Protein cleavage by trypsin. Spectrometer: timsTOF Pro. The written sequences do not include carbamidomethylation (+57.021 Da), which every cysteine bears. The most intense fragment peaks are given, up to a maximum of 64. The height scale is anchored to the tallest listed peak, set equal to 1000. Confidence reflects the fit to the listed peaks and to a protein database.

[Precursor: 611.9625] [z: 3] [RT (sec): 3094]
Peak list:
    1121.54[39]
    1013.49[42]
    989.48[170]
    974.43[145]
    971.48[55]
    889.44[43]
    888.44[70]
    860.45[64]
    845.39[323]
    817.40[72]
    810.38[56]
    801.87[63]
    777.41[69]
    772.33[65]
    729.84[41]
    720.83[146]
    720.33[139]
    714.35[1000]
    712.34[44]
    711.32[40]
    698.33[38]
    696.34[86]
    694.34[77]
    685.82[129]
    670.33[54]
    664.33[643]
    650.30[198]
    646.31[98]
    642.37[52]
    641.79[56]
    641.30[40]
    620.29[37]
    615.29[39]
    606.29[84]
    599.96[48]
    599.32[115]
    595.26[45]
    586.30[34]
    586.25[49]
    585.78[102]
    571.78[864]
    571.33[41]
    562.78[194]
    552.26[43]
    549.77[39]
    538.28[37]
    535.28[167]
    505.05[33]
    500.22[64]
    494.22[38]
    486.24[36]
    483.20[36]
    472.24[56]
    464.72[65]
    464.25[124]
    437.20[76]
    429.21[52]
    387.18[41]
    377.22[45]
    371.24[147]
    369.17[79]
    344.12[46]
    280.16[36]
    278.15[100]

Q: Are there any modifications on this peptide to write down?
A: Yes - dehydration on T9.

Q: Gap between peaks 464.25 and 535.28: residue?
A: Taking the difference yields 71.03, in agreement with alanine (A), residue mass 71.04.

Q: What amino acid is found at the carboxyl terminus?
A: Lysine, i.e. K.

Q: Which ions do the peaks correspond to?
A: 278.15: y2; 377.22: y3; 464.25: y4; 535.28: y5; 664.33: y6; 777.41: y7; 860.45: y8; 989.48: y9; 371.24: b3; 599.32: b5; 714.35: b6; 845.39: b7; 974.43: b8; 585.78: b10^2; 650.30: b11^2; 685.82: b12^2; 646.31: y6-H2O; 971.48: y9-H2O; 486.24: y9-H2O^2; 801.87: y14-NH3^2; 641.30: b11-H2O^2; 720.33: b13-H2O^2; 720.83: b13-NH3^2; 571.33: a5; 817.40: a7; 606.29: parent-NH3^3; 344.12: internal PMD; 387.18: internal EASV; 500.22: internal RPMD; 641.79: b11-H2O^2 13C

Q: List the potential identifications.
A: TIRPMDMET[-18.0106]IEASVMK 0.90

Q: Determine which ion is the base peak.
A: m/z 714.35 is assigned as b6, that is, the first 6 residues (TIRPMD), charge 1+.

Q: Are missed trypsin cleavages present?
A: Zero.

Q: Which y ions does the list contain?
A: y2, y3, y4, y5, y6, y7, y8 and y9.